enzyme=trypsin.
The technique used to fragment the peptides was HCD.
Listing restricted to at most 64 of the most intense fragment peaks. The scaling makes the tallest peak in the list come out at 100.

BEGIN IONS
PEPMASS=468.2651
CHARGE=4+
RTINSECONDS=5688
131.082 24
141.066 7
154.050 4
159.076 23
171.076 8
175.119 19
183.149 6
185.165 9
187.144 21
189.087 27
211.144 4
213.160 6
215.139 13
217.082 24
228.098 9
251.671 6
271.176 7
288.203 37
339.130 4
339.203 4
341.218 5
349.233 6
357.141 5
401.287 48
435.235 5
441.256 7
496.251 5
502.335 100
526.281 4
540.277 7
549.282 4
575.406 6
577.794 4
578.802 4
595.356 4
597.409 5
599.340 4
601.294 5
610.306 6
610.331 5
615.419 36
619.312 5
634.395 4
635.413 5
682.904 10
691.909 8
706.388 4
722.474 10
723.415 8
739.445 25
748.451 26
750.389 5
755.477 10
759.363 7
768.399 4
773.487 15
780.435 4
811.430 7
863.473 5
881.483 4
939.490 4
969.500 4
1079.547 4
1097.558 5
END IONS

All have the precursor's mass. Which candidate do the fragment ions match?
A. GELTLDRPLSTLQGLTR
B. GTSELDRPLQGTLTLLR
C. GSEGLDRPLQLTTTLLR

Candidate B: GTSELDRPLQGTLTLLR.

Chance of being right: 99%
Fragment matches:
mz,ion
175.119,y(1)
288.203,y(2)
401.287,y(3)
502.335,y(4)
251.671,y(4)^2+
615.419,y(5)
773.487,y(7)
634.395,y(11)^2+
691.909,y(12)^2+
748.451,y(13)^2+
159.076,b(2)
759.363,b(7)
969.500,b(9)
1097.558,b(10)
549.282,b(10)^2+
577.794,b(11)^2+
271.176,y(2)-NH3
597.409,y(5)-H2O
755.477,y(7)-H2O
682.904,y(12)-H2O^2+
739.445,y(13)-H2O^2+
141.066,b(2)-H2O
228.098,b(3)-H2O
357.141,b(4)-H2O
1079.547,b(10)-H2O
540.277,b(10)-H2O^2+
619.312,b(12)-H2O^2+
131.082,a(2)
171.076,TS-H2O internal
183.149,PL-CO internal
187.144,TL-CO internal
189.087,TS internal
211.144,PL internal
215.139,TL internal
217.082,SE internal
339.203,PLQ internal